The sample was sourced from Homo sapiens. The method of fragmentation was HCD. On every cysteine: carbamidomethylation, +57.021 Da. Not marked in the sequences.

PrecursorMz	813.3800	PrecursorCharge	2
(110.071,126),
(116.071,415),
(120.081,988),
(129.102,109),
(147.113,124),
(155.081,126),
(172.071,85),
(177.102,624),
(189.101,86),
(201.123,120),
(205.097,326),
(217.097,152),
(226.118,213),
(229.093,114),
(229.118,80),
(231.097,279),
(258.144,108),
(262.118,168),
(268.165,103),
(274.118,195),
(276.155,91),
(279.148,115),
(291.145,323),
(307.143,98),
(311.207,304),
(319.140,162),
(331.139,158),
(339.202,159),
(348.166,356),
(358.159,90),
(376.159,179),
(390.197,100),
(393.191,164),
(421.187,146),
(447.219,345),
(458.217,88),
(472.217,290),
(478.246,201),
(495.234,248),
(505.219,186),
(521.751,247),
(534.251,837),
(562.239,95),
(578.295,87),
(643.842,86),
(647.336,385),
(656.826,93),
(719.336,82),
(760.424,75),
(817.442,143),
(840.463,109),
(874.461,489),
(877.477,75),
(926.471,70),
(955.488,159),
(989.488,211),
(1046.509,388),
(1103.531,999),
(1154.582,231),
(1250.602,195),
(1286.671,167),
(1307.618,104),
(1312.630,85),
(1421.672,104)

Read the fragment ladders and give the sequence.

Precursor m/z 813.3800, charge 2+, neutral mass 1624.745 Da.

y ions: C-terminus first, starting mass water plus a proton (19.018):
y1 147.113: +128.095 = K
y2 276.155: +129.042 = E
y3 390.197: +114.042 = N
y4 447.219: +57.022 = G
y5 534.251: +87.032 = S
y6 647.336: +113.085 = L/I
y7 760.424: +113.088 = L/I
y8 817.442: +57.018 = G
y9 874.461: +57.019 = G
y10 989.488: +115.027 = D
y11 1046.509: +57.021 = G
y12 1103.531: +57.022 = G
y13 1250.602: +147.071 = F
y14 1307.618: +57.016 = G
y ion 1421.672: +114.054 = maybe N, or G + G
What remains between the final y ion and the whole peptide (MH+)? 204.08 = perhaps F + G (order unknown)

The b ladder begins at 1.007 (a proton) and is read from the N-terminus:
b2 205.097: +204.090 = perhaps F + G (order unknown)
b3 262.118: +57.021 = G
b4 319.140: +57.022 = G
b5 376.159: +57.019 = G

Result: <gap 204.090>GGGFGGDGGLLSGNEK, incomplete where a mass is shown. L is written for L/I.

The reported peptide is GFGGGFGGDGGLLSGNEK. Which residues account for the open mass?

- GF: calculated 204.090, observed 204.090
Total: 1624.748 Da calculated, 1624.745 Da from the precursor.

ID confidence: near certain, 99%
Marked peaks: imm F (120.08), y1-H2O (129.10), y1 (147.11), int. GN (172.07), a2 (177.10), int. LS (201.12), b2 (205.10), y2-H2O (258.14), b3 (262.12), y2 (276.16), a4 (291.15), b4 (319.14), a5 (348.17), b5 (376.16), y3 (390.20), y4 (447.22), b6-H2O (505.22), y5 (534.25), b7-H2O (562.24), y6 (647.34), y7 (760.42), y8 (817.44), y9 (874.46), y10 (989.49), y11 (1046.51), y12 (1103.53), y13 (1250.60), y14 (1307.62), y16 (1421.67)